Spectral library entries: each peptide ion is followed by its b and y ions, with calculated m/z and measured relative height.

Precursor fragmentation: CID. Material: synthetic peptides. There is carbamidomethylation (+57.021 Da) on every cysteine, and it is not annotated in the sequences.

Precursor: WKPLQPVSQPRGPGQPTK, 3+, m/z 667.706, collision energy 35
237.140;1 y4++
248.160;1 y2
263.163;1 b4++
314.177;1 y6++
315.182;3 b2
327.192;1 b5++
345.213;1 y3
412.234;1 b3
420.738;1 y8++
425.253;1 b7++
469.264;1 y9++
473.272;1 y4
525.318;1 b4
530.293;1 y5
532.798;1 b9++
533.294;1 y10++
576.810;1 y11++
581.324;1 b10++
626.344;1 y12++
627.346;1 y6
659.375;1 b11++
674.870;4 y13++
684.367;1 y7
736.412;1 b13++
738.900;2 y14++
750.430;1 b6
764.923;1 b14++
795.442;1 y15++
828.952;1 b15++
840.469;1 y8
843.968;100 y16++
849.498;1 b7
877.478;1 b16++
928.002;1 b17++
936.530;1 b8
937.521;1 y9
1064.589;1 b9
1065.580;1 y10
1152.612;1 y11
1161.641;1 b10
1251.680;1 y12
1348.733;1 y13
1476.792;1 y14

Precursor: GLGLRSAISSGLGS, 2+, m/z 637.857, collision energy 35
228.134;1 b3
276.155;2 y3
328.198;1 b7++
333.177;5 y4
341.218;1 b4
420.209;10 y5
428.256;2 b9++
471.772;4 b10++
497.319;13 b5
500.283;31 b11++
507.241;48 y6
524.293;3 y11++
552.804;9 y12++
556.825;82 b12++
585.336;66 b13++
609.346;39 y13++
620.325;22 y7
655.389;15 b7
691.362;1 y8
768.473;100 b8
778.394;5 y9
855.505;27 b9
934.495;5 y10
942.537;20 b10
999.558;37 b11
1047.579;1 y11
1104.601;2 y12
1112.642;14 b12
1169.664;1 b13
1217.685;1 y13

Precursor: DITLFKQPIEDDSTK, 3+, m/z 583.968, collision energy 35
229.118;6 b2
248.160;1 y2
283.127;1 y5++
330.166;4 b3
335.193;1 y3
347.648;1 y6++
404.190;1 y7++
423.740;2 b7++
443.250;3 b4
450.219;1 y4
452.717;16 y8++
472.266;2 b8++
516.746;2 y9++
528.808;9 b9++
565.246;4 y5
580.793;1 y10++
590.318;1 b5
593.329;1 b10++
650.843;1 b11++
654.328;51 y11++
694.289;15 y6
708.356;1 b12++
710.870;22 y12++
718.413;1 b6
751.872;1 b13++
761.393;100 y13++
802.396;1 b14++
807.373;1 y7
817.935;1 y14++
846.472;5 b7
904.426;6 y8
943.525;1 b8
1032.484;1 y9
1056.609;1 b9
1160.579;1 y10
1185.651;1 b10

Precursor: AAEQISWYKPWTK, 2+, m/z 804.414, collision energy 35
248.160;7 y2
272.124;6 b3
400.183;37 b4
434.240;6 y3
504.769;1 y7++
513.267;23 b5
531.293;100 y4
539.272;1 b9++
548.285;2 y8++
600.299;6 b6
659.388;34 y5
668.856;3 y10++
731.362;5 b12++
733.377;6 y11++
786.378;8 b7
822.451;30 y6
949.441;23 b8
1008.530;22 y7
1077.536;7 b9
1095.562;58 y8
1174.589;2 b10
1208.646;11 y9
1336.705;1 y10
1360.668;1 b11
1461.716;1 b12
1465.747;1 y11

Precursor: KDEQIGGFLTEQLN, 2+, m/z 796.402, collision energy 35
244.129;2 b2
246.145;4 y2
373.172;4 b3
374.203;7 y3
438.217;1 b8++
501.230;7 b4
503.246;5 y4
545.282;1 b10++
604.294;16 y5
609.804;4 b11++
614.314;55 b5
671.336;12 b6
673.833;45 b12++
717.378;26 y6
728.357;13 b7
730.375;100 b13++
864.446;7 y7
875.426;41 b8
921.468;8 y8
978.489;47 y9
988.510;46 b9
1089.557;24 b10
1091.573;16 y10
1218.600;23 b11
1219.632;14 y11
1346.659;24 b12
1348.674;3 y12
1459.743;3 b13
1463.701;1 y13

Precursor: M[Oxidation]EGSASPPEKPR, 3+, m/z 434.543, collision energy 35
175.119;1 y1
200.637;1 y3++
265.158;1 y4++
272.172;6 y2
277.085;11 b2
313.685;2 y5++
334.107;3 b3
362.211;24 y6++
400.267;5 y3
405.727;31 y7++
421.139;3 b4
441.246;4 y8++
484.762;15 y9++
492.176;1 b5
513.272;100 y10++
529.309;7 y4
564.255;1 b11++
577.794;9 y11++
579.208;3 b6
626.362;9 y5
676.261;1 b7
723.415;3 y6
773.313;1 b8
810.447;1 y7
902.356;1 b9
1025.537;1 y10

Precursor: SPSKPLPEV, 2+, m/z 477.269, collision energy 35
185.092;16 b2
247.129;2 y2
249.140;1 b5++
272.124;2 b3
344.182;66 y3
354.208;10 b7++
385.226;1 y7++
400.219;10 b4
418.729;100 b8++
433.753;28 y8++
457.266;1 y4
497.272;1 b5
554.318;13 y5
610.356;66 b6
682.413;4 y6
707.409;6 b7
769.445;30 y7
836.451;25 b8
866.498;1 y8

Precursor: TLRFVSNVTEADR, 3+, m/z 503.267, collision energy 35
175.119;2 y1
181.095;1 y3++
186.124;1 b3++
215.139;1 b2
245.616;1 y4++
290.146;3 y2
296.140;20 y5++
309.192;1 b5++
345.674;5 y6++
352.708;2 b6++
361.183;20 y3
371.240;2 b3
402.696;4 y7++
409.730;9 b7++
446.212;9 y8++
459.264;56 b8++
490.226;39 y4
495.746;4 y9++
509.788;8 b9++
518.309;1 b4
569.280;1 y10++
574.309;10 b10++
591.273;100 y5
609.828;3 b11++
617.377;8 b5
647.331;9 y11++
667.341;2 b12++
690.342;7 y6
704.409;6 b6
804.385;2 y7
818.452;14 b7
891.417;1 y8
917.520;10 b8
990.485;1 y9
1018.568;1 b9
1137.553;1 y10
1218.648;1 b11